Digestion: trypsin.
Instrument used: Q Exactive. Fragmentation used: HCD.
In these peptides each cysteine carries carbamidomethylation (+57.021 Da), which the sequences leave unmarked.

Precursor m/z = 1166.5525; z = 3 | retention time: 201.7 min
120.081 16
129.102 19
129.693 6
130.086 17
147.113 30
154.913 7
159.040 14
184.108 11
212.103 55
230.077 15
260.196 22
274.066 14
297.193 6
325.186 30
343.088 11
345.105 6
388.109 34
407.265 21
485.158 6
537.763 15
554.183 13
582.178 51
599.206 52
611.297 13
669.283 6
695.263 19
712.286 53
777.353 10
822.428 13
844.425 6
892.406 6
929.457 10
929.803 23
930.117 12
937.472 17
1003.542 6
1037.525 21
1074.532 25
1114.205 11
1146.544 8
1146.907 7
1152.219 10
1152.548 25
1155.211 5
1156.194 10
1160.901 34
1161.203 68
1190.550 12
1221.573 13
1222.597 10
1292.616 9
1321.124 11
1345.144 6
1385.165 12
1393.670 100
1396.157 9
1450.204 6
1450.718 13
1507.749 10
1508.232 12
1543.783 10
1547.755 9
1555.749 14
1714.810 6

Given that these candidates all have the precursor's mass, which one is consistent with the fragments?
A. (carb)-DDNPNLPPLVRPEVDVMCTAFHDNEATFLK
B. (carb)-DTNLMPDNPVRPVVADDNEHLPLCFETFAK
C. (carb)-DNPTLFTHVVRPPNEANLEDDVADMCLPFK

Chosen: A ((carb)-DDNPNLPPLVRPEVDVMCTAFHDNEATFLK). Tally of matched b and y ions: 24 for A, 3 for B and 2 for C.

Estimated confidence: strong, 90%
Peaks accounted for:
- 1393.670: y12
- 212.103: int NP
- 712.286: b6
- 599.206: b5
- 582.178: b5-NH3
- 388.109: b3
- 1160.901: parent-NH3^3
- 147.113: y1
- 325.186: int PNL
- 1074.532: y9
- 260.196: y2
- 407.265: y3
- 695.263: b6-NH3
- 129.102: y1-H2O
- 937.472: y8
- 130.086: y1-NH3
- 120.081: immonium F
- 230.077: int DN
- 537.763: y9^2
- 1555.749: y27^2
- 159.040: b1
- 274.066: b2
- 822.428: y7
- 611.297: y10^2
- 1450.718: y25^2 M+1
- 1221.573: y10
- 1385.165: y24-NH3^2
- 1190.550: y20^2
- 184.108: int NP-CO
- 777.353: y13^2
- 1292.616: y11
- 1345.144: y23^2
- 892.406: y15^2
- 1450.204: y25^2
- 1714.810: b15
- 485.158: b4